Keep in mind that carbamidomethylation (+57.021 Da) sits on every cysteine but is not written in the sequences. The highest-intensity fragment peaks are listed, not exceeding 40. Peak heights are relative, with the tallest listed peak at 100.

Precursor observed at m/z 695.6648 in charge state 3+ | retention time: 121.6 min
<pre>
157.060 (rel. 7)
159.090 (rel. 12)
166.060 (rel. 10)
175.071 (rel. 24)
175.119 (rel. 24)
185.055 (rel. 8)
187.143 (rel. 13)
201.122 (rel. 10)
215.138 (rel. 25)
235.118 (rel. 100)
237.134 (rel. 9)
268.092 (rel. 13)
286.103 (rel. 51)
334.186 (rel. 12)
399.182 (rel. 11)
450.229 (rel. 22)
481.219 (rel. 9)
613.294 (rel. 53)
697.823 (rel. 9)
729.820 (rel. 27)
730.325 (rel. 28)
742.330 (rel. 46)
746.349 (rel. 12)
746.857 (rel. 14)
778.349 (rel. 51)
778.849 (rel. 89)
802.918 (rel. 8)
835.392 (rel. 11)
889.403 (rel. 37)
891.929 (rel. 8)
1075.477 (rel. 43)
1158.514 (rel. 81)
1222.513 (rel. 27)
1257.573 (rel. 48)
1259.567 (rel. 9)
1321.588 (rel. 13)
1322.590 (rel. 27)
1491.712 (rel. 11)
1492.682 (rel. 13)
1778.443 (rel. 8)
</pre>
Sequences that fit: {"DSTLIPHVM(+15.99)WFEYTSSR": "99%"}
Calculated mass: 2083.9673 Da
Explained intensity: 82%
Species: Mytilus edulis
Precursor neutral mass: 2083.973 Da
Peak annotations:
159.09	immonium W
175.07	a2
175.12	y1
185.06	b2-H2O
187.14	int TL-CO
215.14	int TL
235.12	int PH
237.13	int HV
286.10	b3-H2O
334.19	int PHV
399.18	b4-H2O
450.23	y4
481.22	int PHVM(+15.99)
613.29	y5
697.82	y11-CH4SO++
729.82	y11++
730.33	y11++ isotope
742.33	y6
746.35	y12-CH4SO++
746.86	y12-CH4SO++ isotope
778.35	y12++
778.85	y12++ isotope
889.40	y7
1075.48	y8
1158.51	y9-CH4SO
1222.51	y9
1321.59	y10

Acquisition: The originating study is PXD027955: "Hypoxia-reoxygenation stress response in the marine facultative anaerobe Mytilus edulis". This sample is of Mytilus edulis origin. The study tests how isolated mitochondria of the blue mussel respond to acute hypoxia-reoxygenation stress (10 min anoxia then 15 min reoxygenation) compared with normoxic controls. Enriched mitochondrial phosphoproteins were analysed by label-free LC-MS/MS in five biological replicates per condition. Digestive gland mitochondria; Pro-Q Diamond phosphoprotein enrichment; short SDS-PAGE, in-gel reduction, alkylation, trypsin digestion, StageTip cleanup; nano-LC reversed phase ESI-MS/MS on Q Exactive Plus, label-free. Sample conditions: material: digestive gland mitochondria; extract: phosphoprotein enrichment; treatment: normoxic control. The enzyme used for digestion was trypsin.